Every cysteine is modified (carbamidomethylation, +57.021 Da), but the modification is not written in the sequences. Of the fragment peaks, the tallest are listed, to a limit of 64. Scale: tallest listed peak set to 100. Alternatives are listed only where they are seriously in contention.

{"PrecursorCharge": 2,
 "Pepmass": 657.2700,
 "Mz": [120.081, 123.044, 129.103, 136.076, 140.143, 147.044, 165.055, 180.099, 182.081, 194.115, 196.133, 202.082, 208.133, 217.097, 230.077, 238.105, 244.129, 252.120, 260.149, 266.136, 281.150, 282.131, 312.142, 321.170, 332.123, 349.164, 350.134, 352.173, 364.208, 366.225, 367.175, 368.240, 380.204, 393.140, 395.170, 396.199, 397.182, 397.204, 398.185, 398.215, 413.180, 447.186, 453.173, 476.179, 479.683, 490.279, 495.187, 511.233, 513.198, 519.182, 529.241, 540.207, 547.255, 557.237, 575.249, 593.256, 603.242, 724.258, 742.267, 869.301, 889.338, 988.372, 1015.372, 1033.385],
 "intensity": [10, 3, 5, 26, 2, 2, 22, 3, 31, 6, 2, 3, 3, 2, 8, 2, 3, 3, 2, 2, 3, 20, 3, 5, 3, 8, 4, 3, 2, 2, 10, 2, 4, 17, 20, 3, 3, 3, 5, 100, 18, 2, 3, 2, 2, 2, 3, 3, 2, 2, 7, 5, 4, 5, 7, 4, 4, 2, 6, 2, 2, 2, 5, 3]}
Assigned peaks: {"120.08": "immonium F", "136.08": "immonium Y", "182.08": "y1", "202.08": "a2", "230.08": "b2", "244.13": "int. SGV", "281.15": "y2", "332.12": "int. FSD-H2O", "350.13": "int. FSD", "393.14": "b3", "513.20": "int. DYFS", "540.21": "b4", "724.26": "b6-H2O", "742.27": "b6", "889.34": "b7", "1015.37": "b9-H2O", "1033.39": "b9"}
Proposed peptide: NDYFSDFSGVY
Confidence in the match: confident
Modifications: none | Calculated mass: 1312.5248 Da | Error: +0.5 ppm | Explained intensity: 29%

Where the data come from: Protease for the digest: trypsin. Recorded on Q Exactive.